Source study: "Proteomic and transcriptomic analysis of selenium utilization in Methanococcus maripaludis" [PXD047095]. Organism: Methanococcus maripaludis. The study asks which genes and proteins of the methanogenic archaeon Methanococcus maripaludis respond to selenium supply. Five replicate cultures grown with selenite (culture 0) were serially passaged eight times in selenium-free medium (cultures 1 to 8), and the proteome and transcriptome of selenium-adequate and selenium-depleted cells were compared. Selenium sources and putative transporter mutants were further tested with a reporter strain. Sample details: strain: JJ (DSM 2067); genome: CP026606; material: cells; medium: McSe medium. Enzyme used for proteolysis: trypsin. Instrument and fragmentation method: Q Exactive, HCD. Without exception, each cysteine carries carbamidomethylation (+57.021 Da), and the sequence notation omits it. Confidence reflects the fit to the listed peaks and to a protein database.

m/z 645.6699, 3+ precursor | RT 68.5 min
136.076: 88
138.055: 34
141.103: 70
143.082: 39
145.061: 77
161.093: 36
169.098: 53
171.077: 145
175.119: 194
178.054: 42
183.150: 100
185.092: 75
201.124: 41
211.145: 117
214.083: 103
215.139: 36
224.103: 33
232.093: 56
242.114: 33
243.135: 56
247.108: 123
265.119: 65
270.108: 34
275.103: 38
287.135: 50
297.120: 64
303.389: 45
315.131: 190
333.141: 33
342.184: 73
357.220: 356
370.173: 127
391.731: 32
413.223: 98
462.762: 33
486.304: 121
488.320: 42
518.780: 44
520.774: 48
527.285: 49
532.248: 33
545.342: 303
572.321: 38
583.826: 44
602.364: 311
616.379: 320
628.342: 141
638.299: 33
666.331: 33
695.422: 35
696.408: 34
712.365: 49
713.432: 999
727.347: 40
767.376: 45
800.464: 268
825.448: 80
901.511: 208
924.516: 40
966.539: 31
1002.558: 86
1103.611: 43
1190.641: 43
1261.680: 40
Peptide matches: {"SGSTPLMASTTTSPAGSLIR": "99%"}
Modified residues: none
Calculated monoisotopic mass: 1933.9779 Da
Error: +5.2 ppm
Explained intensity: 65%
Bond coverage: 14 of 19
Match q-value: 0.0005
Measured neutral mass: 1933.988 Da
Residues whose order the peaks leave open: S1-G2, P5-M7, S17-I19
Assignments: 141.10 is int PA-28, 145.06 is b2, 169.10 is int PA, 175.12 is y1, 183.15 is int PL-28, 185.09 is int SP, 201.12 is int SL, 211.15 is int PL, 214.08 is b3-18, 232.09 is b3, 315.13 is b4-18, 333.14 is b4, 342.18 is int PLM, 357.22 is y7^2+, 391.73 is y8-18^2+, 413.22 is int PLMA, 488.32 is y4, 545.34 is y5, 616.38 is y6, 695.42 is y7-18, 696.41 is y7-17, 713.43 is y7, 727.35 is b8-18, 800.46 is y8, 901.51 is y9, 1002.56 is y10, 1103.61 is y11, 1190.64 is y12, 1261.68 is y13